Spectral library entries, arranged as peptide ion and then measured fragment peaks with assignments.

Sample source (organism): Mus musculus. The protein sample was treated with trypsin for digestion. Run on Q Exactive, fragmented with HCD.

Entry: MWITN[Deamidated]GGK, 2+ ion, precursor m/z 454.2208
70.065 = 37
72.081 = 19
75.056 = 12
84.044 = 9
84.081 = 19 (imm K-NH3)
86.097 = 83 (imm L/I)
104.053 = 87 (imm M)
104.107 = 11
120.080 = 34
129.102 = 26 (y1-H2O)
130.064 = 7
130.086 = 9 (y1-NH3)
132.080 = 7
143.117 = 99
147.112 = 16 (y1)
159.058 = 32
159.091 = 27 (imm W)
171.112 = 32
175.118 = 21
187.086 = 24
191.117 = 14
204.133 = 13 (y2)
204.867 = 40
215.138 = 7 (internal IT)
245.110 = 23
261.155 = 53 (y3)
272.174 = 13
274.186 = 62
290.131 = 100 (a2)
318.126 = 31 (b2)
318.792 = 8
358.171 = 7 (y4-H2O)
376.181 = 60 (y4)
459.217 = 10 (y5-H2O)
477.229 = 57 (y5)
518.253 = 10
590.312 = 62 (y6)
665.323 = 14
736.359 = 19
776.389 = 14 (y7)
Match confidence: 0.99